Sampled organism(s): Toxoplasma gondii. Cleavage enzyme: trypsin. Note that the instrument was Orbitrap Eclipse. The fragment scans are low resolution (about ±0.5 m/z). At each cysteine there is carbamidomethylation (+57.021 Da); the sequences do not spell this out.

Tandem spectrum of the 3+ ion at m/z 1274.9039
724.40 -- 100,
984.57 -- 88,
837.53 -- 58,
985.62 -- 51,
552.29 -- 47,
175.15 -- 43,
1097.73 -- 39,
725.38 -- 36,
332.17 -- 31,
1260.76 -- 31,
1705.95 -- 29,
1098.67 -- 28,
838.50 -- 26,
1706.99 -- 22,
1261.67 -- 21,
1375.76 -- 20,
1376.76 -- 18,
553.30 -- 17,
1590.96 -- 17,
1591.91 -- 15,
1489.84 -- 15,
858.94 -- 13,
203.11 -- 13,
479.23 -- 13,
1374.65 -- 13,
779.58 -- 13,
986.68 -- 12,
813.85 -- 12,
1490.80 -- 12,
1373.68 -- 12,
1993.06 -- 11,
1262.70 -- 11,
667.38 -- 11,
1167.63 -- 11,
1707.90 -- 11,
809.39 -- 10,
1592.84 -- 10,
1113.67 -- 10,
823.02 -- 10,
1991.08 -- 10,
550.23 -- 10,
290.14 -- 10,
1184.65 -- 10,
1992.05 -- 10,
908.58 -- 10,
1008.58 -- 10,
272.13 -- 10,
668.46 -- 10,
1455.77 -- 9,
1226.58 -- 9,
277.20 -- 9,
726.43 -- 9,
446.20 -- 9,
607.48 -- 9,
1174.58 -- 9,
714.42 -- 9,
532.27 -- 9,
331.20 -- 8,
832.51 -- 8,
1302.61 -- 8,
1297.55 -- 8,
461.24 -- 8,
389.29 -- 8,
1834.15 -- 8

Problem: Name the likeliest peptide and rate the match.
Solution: SDEFAGTSGGQHGAATTSAVGDIDTNDYLFLGDYVDR
Confidence: 0.99
Alternative assignments: nothing close

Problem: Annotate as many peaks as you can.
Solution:
ion	m/z
y6	724.40
y8	984.57
y7	837.53
y8 M+1	985.62
y4	552.29
y1 or a2	175.15
y9	1097.73
y6 M+1	725.38
b3	332.17
y10	1260.76
y14	1705.95
y9 M+1	1098.67
y7 M+1	838.50
y14 M+1	1706.99
y10 M+1	1261.67
y11	1375.76
y11 M+1	1376.76
y4 M+1	553.30
y13	1590.96
y13 M+1	1591.91
y12	1489.84
b2	203.11
b4	479.23
y12 M+1	1490.80
b15	1373.68
y5	667.38
b25^2	1167.63
b18-H2O^2	823.02
y17	1991.08
b5	550.23
y2	290.14
y17 M+1	1992.05
y2-H2O	272.13
b6 or b13-H2O^2	607.48
b12	1174.58
b5-H2O	532.27
b14	1302.61
b4-H2O	461.24
y3	389.29

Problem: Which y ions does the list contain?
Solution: y2, y3, y4, y5, y6, y7, y8, y9, y10, y11, y12, y13, y14 and y17.

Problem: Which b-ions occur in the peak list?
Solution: b2, b3, b4, b5, b12, b14, b15 and b25.

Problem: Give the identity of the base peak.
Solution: m/z 724.40 = y6; the last 6 residues (GDYVDR), charge 1+.

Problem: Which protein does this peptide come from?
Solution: Serine/threonine-protein phosphatase (TGME49_290170, S8GHS2), residues 635 to 671.